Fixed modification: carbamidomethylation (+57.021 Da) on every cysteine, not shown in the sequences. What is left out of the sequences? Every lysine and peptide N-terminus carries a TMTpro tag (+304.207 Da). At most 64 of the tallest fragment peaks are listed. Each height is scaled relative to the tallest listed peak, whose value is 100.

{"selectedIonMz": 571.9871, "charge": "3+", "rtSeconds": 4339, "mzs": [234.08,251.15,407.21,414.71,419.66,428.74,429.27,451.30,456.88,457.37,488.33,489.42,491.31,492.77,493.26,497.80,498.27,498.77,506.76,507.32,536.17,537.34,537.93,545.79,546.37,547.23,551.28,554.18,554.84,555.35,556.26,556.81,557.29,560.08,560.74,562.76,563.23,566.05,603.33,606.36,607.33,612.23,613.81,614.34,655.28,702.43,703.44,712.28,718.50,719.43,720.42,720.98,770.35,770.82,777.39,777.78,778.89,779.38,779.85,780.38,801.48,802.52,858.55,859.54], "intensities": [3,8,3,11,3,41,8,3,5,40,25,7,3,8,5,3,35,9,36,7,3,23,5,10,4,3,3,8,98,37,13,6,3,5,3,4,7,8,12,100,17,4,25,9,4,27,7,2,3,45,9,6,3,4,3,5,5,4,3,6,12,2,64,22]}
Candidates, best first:
1. GEDLHGVVDTLVR: very strong
Chemical formula: C68[13C]7H125N19[15N]2O24
Monoisotopic mass: 1712.9382 Da
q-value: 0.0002
From protein: Cysteine--tRNA ligase (cysS, A0A291QB06)
Location: 416-428
Protein's organism: Streptomyces formicae
Neutral mass: 1712.939 Da
Order not fixed by the main ion series: G1-E2, T10-L11, V12-R13
Ion assignments: 428.74 -> b(5)^2, 457.37 -> b(6)^2, 488.33 -> y(4), 489.42 -> y(4) isotope, 491.31 -> b(2), 498.27 -> y(9)^2, 506.76 -> b(7)^2, 545.79 -> y(10)-H2O^2, 554.84 -> y(10)^2, 603.33 -> y(5), 606.36 -> b(3), 607.33 -> b(3) isotope, 613.81 -> b(9)^2, 702.43 -> y(6), 703.44 -> y(6) isotope, 719.43 -> b(4), 720.42 -> b(4) isotope, 720.98 -> b(11)^2, 801.48 -> y(7), 802.52 -> y(7) isotope, 858.55 -> y(8), 859.54 -> y(8) isotope

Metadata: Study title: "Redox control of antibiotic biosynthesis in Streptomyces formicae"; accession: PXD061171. The biological material was derived from Streptomyces formicae. Recorded for this sample: material: whole-cell biomass; medium: SFM agar; time: 5 days growth. Proteolytic enzyme: trypsin. MS2 spectra: CID, acquired on Orbitrap Eclipse. Fragment tolerance: 0.5 m/z.